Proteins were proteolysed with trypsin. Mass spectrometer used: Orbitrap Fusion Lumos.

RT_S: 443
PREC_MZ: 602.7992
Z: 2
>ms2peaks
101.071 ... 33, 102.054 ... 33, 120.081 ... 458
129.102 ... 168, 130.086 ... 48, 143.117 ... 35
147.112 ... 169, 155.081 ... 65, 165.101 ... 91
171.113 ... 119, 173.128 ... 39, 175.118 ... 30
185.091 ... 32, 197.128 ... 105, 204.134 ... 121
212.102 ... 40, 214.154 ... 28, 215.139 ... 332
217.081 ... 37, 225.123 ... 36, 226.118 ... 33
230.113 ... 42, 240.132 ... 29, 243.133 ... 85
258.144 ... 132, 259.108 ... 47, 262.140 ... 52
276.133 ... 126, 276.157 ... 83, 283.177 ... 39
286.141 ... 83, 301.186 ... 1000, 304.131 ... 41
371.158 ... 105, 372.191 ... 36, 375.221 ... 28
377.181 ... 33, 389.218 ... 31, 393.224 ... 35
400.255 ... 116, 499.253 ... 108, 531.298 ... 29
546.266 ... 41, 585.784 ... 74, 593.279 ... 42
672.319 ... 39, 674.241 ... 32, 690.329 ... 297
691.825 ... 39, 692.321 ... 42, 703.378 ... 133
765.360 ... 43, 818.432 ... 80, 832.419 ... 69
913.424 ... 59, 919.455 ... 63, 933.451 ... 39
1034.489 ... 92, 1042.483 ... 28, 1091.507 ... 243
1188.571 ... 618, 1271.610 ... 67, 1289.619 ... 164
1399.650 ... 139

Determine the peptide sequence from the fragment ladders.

Taking the precursor at m/z 602.7992 with its charge of 2+, we get a neutral mass of 1203.584 Da.

The y ions, taken from the C-terminus, build up from water plus a proton (19.018):
y1 147.112: +128.094 = K
y2 204.134: +57.022 = G
y3 301.186: +97.052 = P
y4 400.255: +99.069 = V
y5 531.298: +131.043 = M
y7 703.378: +172.080 = a gap that could be A + T
y8 832.419: +129.041 = E
y9 919.455: +87.036 = S
y10 1034.489: +115.034 = D
y11 1091.507: +57.018 = G
Step from the last y ion to MH+: 113.08 = L/I

With a proton (1.007) as the starting point, the b ladder from the N-terminus reads:
b2 171.113: +170.106 = a gap that could be A + V, or G + L/I
b3 286.141: +115.028 = D

Reading, N- to C-terminus: LGDSE<gap 172.080>MVPGK (unresolved stretches are given as masses). I and L are not distinguished.

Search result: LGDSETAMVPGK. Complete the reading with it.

The gap of 172.080 is TA, calculated 172.085.
Whole peptide: calculated 1203.581 Da, measured 1203.584.

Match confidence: 0.99
Peaks accounted for: 102.054 immonium E; 129.102 y1-H2O; 130.086 y1-NH3; 143.117 a2; 147.112 y1; 171.113 b2; 204.134 y2; 258.144 a3; 283.177 y3-H2O; 286.141 b3; 301.186 y3; 304.131 TAM internal; 400.255 y4; 531.298 y5; 546.266 y11²⁺; 703.378 y7; 832.419 y8; 919.455 y9; 1034.489 y10; 1091.507 y11